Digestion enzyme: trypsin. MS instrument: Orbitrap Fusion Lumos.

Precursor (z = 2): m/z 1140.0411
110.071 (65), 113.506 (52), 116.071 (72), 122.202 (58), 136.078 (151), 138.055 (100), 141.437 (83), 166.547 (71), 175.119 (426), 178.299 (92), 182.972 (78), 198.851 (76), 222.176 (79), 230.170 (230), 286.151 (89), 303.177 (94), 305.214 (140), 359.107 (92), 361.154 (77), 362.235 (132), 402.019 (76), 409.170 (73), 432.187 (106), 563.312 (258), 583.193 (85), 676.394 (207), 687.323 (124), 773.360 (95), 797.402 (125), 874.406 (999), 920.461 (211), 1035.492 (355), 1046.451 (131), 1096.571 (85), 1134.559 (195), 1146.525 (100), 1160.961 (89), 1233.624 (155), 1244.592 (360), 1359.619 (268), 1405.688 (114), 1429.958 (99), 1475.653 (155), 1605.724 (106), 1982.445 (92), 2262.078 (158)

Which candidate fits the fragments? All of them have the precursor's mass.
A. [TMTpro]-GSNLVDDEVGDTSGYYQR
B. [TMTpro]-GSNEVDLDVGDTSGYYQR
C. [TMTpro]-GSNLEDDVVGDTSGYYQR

C = [TMTpro]-GSNLEDDVVGDTSGYYQR. Matched b and y ions by option: 11 for A, 11 for B and 15 for C.

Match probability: 0.99
What each peak is: 136.078 [immonium Y]; 175.119 [y1]; 286.151 [y2-NH3]; 303.177 [y2]; 305.214 [cleaved tag]; 362.235 [b1]; 409.170 [int(TSGY)]; 563.312 [b3]; 676.394 [b4]; 773.360 [y6]; 874.406 [y7]; 920.461 [b6]; 1035.492 [b7]; 1046.451 [y9]; 1134.559 [b8]; 1233.624 [b9]; 1244.592 [y11]; 1359.619 [y12]; 1405.688 [b11]